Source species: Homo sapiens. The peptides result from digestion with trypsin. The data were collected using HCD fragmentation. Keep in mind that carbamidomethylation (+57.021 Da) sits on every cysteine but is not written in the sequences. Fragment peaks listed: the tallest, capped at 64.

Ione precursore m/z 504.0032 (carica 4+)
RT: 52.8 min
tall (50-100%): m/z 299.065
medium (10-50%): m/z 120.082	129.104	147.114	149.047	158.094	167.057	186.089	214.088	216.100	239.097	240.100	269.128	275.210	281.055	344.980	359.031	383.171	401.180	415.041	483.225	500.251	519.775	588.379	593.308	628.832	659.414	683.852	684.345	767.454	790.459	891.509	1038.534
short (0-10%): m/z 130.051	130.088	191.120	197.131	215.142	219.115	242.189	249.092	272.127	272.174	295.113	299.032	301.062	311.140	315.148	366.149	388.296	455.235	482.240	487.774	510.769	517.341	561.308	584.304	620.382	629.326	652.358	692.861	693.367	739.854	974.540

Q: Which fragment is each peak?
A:
| m/z | ion |
|---|---|
| 120.08 | imm. F |
| 500.25 | b_5 |
| 659.41 | y_6 |
| 891.51 | y_8 |
| 129.10 | y_1-H2O |
| 401.18 | b_4 |
| 790.46 | y_7 |
| 628.83 | y_11++ |
| 158.09 | a_2 |
| 275.21 | y_2 |
| 186.09 | b_2 |
| 593.31 | y_10++ |
| 684.35 | y_12-NH3++ |
| 147.11 | y_1 |
| 588.38 | y_5 |
| 269.13 | b_3-H2O |
| 683.85 | y_12-H2O++ |
| 383.17 | b_4-H2O |
| 519.78 | y_9++ |
| 483.23 | b_5-NH3 |
| 1038.53 | y_9 |
| 216.10 | internal-TN |
| 561.31 | y_10-CH4SO++ |
| 693.37 | y_12++ iso1 |
| 974.54 | y_9-CH4SO |
| 191.12 | internal-AF-CO |
| 388.30 | y_3 |
| 295.11 | internal-FM(ox) |
| 517.34 | y_4 |
| 249.09 | internal-M(ox)T |
| 482.24 | b_5-H2O |
| 584.30 | y_10-H2O++ |
| 130.09 | y_1-NH3 |
| 242.19 | internal-IK |
| 487.77 | y_9-CH4SO++ |
| 510.77 | y_9-H2O++ |
| 692.86 | y_12++ |
| 366.15 | internal-AFM(ox) |
| 219.12 | internal-AF |
| 272.13 | internal-AAE |

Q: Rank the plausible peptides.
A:
* NATNVEQAFM(ox)TMAAEIKK (confidence 0.98)